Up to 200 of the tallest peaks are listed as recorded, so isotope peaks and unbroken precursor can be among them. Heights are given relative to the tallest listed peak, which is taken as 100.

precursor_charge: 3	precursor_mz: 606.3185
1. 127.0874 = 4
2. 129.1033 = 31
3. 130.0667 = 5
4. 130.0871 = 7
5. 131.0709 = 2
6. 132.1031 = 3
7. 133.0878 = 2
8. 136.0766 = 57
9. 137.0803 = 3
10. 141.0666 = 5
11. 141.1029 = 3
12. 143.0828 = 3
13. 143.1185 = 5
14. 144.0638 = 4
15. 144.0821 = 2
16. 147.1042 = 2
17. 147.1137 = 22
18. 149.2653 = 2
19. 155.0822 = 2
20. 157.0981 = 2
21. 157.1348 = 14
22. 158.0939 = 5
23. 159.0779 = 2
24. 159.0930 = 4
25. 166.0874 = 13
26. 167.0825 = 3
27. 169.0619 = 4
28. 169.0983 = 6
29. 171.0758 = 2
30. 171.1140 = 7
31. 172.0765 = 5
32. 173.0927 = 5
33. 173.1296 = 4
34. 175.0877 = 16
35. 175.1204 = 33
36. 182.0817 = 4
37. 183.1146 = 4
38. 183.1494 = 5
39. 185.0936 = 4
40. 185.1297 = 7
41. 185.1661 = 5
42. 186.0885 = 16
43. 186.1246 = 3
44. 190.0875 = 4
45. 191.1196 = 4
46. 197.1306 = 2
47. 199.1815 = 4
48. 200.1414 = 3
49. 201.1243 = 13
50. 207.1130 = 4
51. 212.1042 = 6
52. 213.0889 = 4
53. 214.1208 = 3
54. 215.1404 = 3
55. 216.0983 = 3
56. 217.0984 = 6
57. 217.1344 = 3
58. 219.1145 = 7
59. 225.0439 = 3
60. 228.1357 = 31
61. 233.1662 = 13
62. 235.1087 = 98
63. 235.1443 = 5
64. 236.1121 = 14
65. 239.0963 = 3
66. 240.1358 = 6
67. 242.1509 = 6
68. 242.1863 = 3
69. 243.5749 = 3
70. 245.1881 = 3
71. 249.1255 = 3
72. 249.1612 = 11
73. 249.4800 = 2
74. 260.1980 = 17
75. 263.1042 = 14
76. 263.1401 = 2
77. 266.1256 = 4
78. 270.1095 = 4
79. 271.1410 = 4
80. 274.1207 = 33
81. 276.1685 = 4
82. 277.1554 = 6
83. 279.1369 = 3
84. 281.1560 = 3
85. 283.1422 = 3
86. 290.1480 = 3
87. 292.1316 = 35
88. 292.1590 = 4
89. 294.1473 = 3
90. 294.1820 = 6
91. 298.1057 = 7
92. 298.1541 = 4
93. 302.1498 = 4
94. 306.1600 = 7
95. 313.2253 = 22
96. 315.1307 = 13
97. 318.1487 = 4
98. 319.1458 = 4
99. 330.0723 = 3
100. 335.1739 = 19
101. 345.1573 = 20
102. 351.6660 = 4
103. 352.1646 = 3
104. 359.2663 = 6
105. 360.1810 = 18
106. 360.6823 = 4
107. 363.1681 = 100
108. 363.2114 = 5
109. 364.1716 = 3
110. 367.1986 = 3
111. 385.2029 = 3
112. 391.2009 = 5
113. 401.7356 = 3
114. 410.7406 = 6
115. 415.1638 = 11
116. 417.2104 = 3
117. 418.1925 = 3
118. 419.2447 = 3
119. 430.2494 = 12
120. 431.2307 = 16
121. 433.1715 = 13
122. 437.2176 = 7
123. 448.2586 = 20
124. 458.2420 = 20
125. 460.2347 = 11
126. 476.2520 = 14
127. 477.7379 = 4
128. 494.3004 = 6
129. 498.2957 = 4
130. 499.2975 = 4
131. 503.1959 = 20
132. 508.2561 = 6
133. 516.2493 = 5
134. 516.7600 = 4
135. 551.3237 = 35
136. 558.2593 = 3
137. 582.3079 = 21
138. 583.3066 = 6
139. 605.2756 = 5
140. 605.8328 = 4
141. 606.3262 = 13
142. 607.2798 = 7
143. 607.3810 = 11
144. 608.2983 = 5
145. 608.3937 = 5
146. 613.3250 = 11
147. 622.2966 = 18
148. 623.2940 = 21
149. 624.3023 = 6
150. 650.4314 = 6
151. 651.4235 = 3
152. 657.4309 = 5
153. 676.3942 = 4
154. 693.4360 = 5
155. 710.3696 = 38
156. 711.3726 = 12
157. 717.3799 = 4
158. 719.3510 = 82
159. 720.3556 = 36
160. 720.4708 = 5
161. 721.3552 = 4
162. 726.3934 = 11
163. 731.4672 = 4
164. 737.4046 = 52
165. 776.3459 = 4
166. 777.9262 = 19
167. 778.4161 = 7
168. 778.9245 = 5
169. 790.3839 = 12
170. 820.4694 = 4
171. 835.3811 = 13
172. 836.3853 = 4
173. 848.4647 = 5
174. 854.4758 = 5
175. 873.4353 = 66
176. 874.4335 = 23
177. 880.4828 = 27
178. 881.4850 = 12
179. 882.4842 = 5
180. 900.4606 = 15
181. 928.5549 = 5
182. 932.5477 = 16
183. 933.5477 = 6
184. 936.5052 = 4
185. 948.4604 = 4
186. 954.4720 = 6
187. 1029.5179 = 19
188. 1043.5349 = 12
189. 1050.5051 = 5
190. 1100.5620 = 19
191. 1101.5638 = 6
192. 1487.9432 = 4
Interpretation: LPSSIIDPGFAPNAFDR
Estimated probability: 0.90
Calculated monoisotopic mass: 1815.9155 Da
Error: +10.0 ppm
Cleavages seen: 9 of 16
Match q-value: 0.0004
Order taken from the database: L1-I5, I6-G9
Fragment annotation: y1-NH3 at 158.09, y1 at 175.12, a2 at 183.15, y3^2 at 219.11, y2 at 290.15, y6-NH3^2 at 351.67, y6-NH3^2 iso1 at 352.16, y6^2 at 360.18, y6^2 iso1 at 360.68, b4-H2O at 367.20, y3 at 437.22, y8-H2O^2 at 460.23, b5 at 498.30, y4 at 508.26, y5 at 622.30, y6 at 719.35, y6 iso1 at 720.36, y6 iso2 at 721.36, y7 at 790.38, b9 at 880.48, b9 iso1 at 881.49, b9 iso2 at 882.48

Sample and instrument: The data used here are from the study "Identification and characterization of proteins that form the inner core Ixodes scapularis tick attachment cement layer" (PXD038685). Organisms in this study: Ixodes scapularis and Oryctolagus cuniculus. Sample details: extract: urea protein extract, trypsin digest. Cleavage enzyme: trypsin. Measurements were performed with Q Exactive HF as the instrument.